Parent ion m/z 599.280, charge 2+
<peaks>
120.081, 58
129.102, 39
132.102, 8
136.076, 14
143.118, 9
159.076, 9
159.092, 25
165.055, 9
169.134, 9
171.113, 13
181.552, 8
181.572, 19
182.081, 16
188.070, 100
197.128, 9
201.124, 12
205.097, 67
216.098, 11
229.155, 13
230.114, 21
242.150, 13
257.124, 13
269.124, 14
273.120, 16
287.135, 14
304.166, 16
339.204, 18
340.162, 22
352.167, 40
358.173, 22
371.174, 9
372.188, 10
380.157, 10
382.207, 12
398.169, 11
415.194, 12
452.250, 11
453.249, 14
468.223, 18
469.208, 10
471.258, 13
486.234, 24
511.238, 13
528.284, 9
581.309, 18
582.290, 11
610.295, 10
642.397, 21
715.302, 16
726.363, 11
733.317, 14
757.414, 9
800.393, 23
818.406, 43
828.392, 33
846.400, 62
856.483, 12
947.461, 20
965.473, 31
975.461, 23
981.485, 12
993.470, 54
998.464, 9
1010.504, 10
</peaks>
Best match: ESGDRTSIFW
Posterior probability: 99%
Other candidates: n/a
Theoretical neutral mass: 1196.5462 Da
Matched intensity: 40%
Cleavages seen: 5 of 9
Protein: Eukaryotic translation initiation factor 3 subunit B (EIF3B, P55884)
Taxon: Homo sapiens
Order taken from the database: E1-S2, G3-R5, T6-S7
Peak labels: 120.081 [immonium F]; 159.092 [immonium W]; 205.097 [y(1)]; 273.120 [b(5)^2+]; 352.167 [y(2)]; 415.194 [b(8)-NH3^2+]; 715.302 [b(7)-H2O]; 733.317 [b(7)]; 818.406 [a(8)]; 828.392 [b(8)-H2O]; 846.400 [b(8)]; 965.473 [a(9)]; 975.461 [b(9)-H2O]; 981.485 [y(8)]; 993.470 [b(9)]

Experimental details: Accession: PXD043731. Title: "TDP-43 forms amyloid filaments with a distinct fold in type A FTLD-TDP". Taxon: Homo sapiens. Peptides were produced with chymotrypsin as the protease. The peptide ions were fragmented by HCD; the mass spectrometer was Orbitrap Eclipse.